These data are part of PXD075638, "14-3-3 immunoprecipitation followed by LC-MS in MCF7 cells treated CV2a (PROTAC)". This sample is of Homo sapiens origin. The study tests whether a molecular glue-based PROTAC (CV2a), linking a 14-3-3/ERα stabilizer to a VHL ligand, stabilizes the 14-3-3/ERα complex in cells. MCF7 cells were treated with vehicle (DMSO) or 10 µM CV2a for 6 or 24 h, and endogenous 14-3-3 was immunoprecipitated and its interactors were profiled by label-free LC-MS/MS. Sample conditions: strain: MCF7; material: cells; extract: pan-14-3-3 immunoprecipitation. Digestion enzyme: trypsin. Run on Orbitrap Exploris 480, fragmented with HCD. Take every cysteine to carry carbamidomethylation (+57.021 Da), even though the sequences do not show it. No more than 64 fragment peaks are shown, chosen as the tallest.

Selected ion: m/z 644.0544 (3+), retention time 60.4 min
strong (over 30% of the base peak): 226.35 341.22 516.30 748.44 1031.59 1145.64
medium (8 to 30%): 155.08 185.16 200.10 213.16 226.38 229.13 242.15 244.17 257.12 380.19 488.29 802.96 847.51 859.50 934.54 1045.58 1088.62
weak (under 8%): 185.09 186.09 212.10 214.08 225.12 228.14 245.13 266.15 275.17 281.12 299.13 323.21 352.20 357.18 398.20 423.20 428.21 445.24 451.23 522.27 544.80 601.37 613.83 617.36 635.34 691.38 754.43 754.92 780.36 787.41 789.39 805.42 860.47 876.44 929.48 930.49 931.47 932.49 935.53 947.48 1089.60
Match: VILPPRPVLNDVSAALQK
Match confidence: probable, 90%
Molecular formula: C88H152N24O24
Calculated monoisotopic mass: 1929.1411 Da
Precursor mass error: +0.1 ppm
Intensity explained: 12%
Bond coverage: 5 of 17
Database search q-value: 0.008
Observed mass: 1929.141 Da
Assigned peaks: a2 (185.16), b2 (213.16), y2 (275.17), y6 (617.36), y14^2 (754.43), y15^2 (802.96), y16^2 (859.50)